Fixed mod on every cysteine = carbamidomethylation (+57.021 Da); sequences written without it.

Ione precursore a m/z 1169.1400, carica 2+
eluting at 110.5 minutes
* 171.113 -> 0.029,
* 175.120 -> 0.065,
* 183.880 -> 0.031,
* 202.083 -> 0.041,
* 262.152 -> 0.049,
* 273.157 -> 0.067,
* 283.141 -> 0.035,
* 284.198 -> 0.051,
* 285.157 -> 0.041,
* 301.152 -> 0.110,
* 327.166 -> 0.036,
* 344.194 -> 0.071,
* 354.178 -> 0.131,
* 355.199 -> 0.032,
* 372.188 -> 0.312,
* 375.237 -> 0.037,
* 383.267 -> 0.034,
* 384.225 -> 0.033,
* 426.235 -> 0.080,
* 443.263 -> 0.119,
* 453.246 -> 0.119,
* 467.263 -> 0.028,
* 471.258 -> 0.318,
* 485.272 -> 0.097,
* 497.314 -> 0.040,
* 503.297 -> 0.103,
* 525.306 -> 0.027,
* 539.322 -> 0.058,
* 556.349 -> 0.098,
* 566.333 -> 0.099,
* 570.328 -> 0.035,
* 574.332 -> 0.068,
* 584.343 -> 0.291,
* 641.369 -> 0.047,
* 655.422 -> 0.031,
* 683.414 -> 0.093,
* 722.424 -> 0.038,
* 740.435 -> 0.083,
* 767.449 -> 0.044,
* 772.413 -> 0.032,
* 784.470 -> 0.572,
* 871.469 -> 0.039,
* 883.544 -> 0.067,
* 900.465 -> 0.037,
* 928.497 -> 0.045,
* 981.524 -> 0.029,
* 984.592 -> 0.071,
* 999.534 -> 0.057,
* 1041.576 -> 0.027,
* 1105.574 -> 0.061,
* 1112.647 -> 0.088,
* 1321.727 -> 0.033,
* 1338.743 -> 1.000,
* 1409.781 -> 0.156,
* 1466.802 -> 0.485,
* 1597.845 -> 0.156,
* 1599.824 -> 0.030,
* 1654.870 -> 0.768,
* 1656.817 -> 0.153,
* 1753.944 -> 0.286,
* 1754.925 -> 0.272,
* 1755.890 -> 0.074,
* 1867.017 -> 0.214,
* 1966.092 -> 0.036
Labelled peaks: 175.120: y1; 262.152: y2; 375.237: y3; 503.297: y5; 574.332: y6; 784.470: y8; 883.544: y9; 984.592: y10; 1112.647: y11; 1338.743: y13; 1409.781: y14; 1466.802: y15; 1597.845: y16; 1654.870: y17; 1753.944: y18; 1867.017: y19; 1966.092: y20; 202.083: b3; 301.152: b4; 372.188: b5; 471.258: b6; 584.343: b7; 683.414: b8; 740.435: b9; 871.469: b10; 928.497: b11; 999.534: b12; 767.449: y8-NH3; 1321.727: y13-NH3; 283.141: b4-H2O; 354.178: b5-H2O; 453.246: b6-H2O; 566.333: b7-H2O; 722.424: b9-H2O; 981.524: b12-H2O; 273.157: a4; 344.194: a5; 443.263: a6; 556.349: a7; 655.422: a8; 171.113: int(VA); 284.198: int(AVL); 285.157: int(GGVA); 383.267: int(VAVL); 426.235: int(QTVP)
Candidate: SGGVAVLVGMGAPEQTVPLAGALSR [firm, 99%]
Calculated mass: 2336.2522 Da
Mass error: +5.7 ppm
Explained intensity: 85%
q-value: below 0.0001

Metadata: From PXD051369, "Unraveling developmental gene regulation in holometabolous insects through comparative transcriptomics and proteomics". This sample is of Bombyx mori origin. Conditions of this sample: material: whole animal; time: pupa, day 3 post-pupation; stage: pupa. Proteins were proteolysed with trypsin. The measurements used Orbitrap Exploris 480 as the mass spectrometer and HCD for fragmentation.